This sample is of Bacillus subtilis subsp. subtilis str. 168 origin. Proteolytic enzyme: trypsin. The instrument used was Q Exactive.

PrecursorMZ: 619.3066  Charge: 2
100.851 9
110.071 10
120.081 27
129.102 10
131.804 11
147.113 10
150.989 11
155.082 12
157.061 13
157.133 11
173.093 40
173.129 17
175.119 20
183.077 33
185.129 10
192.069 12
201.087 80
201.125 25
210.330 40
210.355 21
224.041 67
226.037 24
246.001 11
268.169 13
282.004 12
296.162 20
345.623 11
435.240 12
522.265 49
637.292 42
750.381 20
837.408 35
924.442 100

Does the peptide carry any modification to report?
No, none.

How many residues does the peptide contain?
Peptide length = 11 residues.

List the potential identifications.
- EAISSIDSPYR [99%]

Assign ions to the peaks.
m/z 924.442: y8
m/z 201.087: b2
m/z 522.265: y4
m/z 637.292: y5
m/z 173.093: a2
m/z 837.408: y7
m/z 183.077: b2-H2O
m/z 201.125: IS internal
m/z 750.381: y6
m/z 296.162: b3-H2O
m/z 175.119: y1
m/z 173.129: IS-CO internal
m/z 435.240: y3
m/z 157.133: AI-CO internal
m/z 185.129: AI internal

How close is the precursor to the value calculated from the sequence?
The deviation from the calculated m/z of 619.3066 is 0.0 ppm.

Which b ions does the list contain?
b2.